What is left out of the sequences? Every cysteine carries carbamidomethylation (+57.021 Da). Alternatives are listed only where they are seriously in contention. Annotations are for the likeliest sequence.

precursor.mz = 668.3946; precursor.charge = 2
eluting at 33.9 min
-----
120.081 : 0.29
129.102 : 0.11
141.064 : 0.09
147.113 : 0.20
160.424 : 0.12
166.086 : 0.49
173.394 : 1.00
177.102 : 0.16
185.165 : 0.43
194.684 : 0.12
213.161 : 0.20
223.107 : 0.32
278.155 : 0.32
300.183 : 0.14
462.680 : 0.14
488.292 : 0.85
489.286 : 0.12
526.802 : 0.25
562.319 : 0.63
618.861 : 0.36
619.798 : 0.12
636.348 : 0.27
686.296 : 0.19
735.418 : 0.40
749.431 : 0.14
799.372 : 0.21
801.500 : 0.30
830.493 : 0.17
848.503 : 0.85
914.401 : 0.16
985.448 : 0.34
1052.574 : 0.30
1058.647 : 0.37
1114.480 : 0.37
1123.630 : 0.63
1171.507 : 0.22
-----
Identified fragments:
147.11	y1+
278.16	y2+
488.29	y4+
801.50	y7+
526.80	y10++
1123.63	y11+
562.32	y11++
618.86	y12++
213.16	b2+
735.42	b8+
848.50	b9+
1058.65	b11+
129.10	y1-H2O+
489.29	y9-H2O++
830.49	b9-H2O+
185.17	a2+
Suggested sequence: VLAGGHSLIPLMK (very strong)
Modified residues: none
Monoisotopic mass: 1334.7744 Da
Precursor error: +0.2 ppm
Bonds covered: 8 of 12
Source protein: Carbon monoxide dehydrogenase medium chain (cutM1, A0A0D8FX23)
Location: 29-41
Order taken from the database: G4-H6, S7-L8, P10-L11

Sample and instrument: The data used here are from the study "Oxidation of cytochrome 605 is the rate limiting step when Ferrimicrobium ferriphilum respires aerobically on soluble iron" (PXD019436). Sample origin: Ferrimicrobium acidiphilum DSM 19497. Sample details: run type: fraction series; strain: DSM 19497; material: cells; fraction: basic reverse phase fraction 04. For digestion, trypsin was used. Note that the data were acquired on Orbitrap Fusion with HCD fragmentation.